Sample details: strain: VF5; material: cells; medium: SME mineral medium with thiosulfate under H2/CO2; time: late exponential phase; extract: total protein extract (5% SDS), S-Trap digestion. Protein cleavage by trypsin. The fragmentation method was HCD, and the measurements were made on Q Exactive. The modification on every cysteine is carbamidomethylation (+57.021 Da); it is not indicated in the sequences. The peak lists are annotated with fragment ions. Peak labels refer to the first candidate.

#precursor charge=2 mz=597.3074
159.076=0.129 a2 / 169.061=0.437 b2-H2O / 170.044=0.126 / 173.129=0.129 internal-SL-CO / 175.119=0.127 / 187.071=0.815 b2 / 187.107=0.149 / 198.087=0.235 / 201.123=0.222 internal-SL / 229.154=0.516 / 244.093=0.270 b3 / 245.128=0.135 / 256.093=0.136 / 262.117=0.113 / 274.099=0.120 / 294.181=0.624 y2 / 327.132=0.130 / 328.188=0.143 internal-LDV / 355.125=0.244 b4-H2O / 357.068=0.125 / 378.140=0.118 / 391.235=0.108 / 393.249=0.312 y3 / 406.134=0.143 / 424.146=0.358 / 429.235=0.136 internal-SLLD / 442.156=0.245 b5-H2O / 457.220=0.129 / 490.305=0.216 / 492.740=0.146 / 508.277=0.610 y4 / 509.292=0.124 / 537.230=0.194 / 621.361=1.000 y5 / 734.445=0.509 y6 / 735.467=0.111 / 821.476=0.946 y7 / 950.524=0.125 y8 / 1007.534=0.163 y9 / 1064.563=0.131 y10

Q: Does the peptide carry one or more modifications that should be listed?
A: No.

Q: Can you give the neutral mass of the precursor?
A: M = (m/z − 1.00728) × 2 = 1192.600 Da.

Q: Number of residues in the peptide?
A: It contains 11 residues.

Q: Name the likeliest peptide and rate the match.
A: EGGESLLDVFK (0.99)

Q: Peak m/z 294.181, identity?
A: m/z 294.181, ion y2, the last 2 residues (FK), charge 1+.